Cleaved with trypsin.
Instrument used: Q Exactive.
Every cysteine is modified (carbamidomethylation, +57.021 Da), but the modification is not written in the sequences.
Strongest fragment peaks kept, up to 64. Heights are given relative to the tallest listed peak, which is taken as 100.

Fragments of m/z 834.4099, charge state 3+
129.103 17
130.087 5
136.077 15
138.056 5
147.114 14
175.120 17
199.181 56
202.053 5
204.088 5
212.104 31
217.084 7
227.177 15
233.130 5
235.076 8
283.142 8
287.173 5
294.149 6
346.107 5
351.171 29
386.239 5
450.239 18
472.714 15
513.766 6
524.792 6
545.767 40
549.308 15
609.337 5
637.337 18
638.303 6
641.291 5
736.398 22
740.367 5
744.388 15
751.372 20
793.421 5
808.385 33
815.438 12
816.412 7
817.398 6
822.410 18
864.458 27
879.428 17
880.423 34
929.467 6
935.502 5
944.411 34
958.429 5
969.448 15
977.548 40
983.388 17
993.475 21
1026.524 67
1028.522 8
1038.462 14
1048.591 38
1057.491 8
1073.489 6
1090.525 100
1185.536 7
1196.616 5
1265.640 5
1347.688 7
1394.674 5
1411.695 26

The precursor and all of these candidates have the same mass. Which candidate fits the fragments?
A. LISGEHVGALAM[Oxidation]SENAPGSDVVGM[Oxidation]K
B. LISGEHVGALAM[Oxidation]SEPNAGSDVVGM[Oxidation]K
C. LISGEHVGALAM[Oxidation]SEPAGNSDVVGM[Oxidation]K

B, namely LISGEHVGALAM[Oxidation]SEPNAGSDVVGM[Oxidation]K. A count of matched b and y ions gives 18 for A, 20 for B and 18 for C.

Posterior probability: 99%
Identified fragments: 129.10: y1-18; 130.09: y1-17; 147.11: y1; 199.18: a2; 212.10: internal PN; 217.08: internal SE; 227.18: b2; 235.08: internal M[Oxidation]S; 283.14: internal PNA; 287.17: y3-64; 294.15: y2; 351.17: y3; 386.24: y4-64; 450.24: y4; 513.77: y11-64^2; 524.79: b11^2; 545.77: y11^2; 549.31: y5; 609.34: a6; 637.34: b6; 736.40: b7; 744.39: y8-64; 751.37: y7; 793.42: b8; 808.39: y8; 864.46: b9; 879.43: y9; 929.47: y10-64; 977.55: b10; 993.48: y10; 1026.52: y11-64; 1048.59: b11; 1057.49: y21-17^2; 1073.49: y11-17; 1090.53: y11; 1347.69: b14-64; 1411.70: b14